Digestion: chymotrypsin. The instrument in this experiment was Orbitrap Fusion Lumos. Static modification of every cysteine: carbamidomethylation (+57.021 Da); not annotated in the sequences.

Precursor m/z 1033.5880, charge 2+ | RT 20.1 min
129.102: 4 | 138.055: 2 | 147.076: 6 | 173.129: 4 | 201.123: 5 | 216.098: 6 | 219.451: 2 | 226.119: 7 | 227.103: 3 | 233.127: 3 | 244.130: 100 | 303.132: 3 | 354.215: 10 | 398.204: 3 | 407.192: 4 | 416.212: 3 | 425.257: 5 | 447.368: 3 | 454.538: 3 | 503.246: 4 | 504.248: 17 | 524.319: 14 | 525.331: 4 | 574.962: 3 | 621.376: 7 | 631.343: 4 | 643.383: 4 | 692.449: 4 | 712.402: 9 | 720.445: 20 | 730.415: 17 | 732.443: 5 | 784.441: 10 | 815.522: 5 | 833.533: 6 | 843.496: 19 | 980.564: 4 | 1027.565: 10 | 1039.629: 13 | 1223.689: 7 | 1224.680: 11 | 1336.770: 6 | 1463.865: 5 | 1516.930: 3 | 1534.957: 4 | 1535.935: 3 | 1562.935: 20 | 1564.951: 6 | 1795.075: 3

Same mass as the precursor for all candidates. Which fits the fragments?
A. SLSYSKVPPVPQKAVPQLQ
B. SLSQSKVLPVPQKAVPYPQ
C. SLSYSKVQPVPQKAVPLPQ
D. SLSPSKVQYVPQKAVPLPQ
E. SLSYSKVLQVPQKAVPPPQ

(B)

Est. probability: 99%
Assignments: 147.076 (y1+); 244.130 (y2+); 407.192 (y3+); 504.248 (y4+); 1027.565 (y9+); 1223.689 (y11+); 1336.770 (y12+); 201.123 (b2+); 416.212 (b4+); 503.246 (b5+); 631.343 (b6+); 730.415 (b7+); 843.496 (b8+); 1039.629 (b10+); 1463.865 (b14+); 732.443 (b14++); 1562.935 (b15+); 226.119 (y2-H2O+); 227.103 (y2-NH3+); 398.204 (b4-H2O+); 712.402 (b7-H2O+); 173.129 (a2+); 216.098 (int SQ); 303.132 (int SQS); 354.215 (int PQK); 524.319 (int PQKAV); 621.376 (int PVPQKA)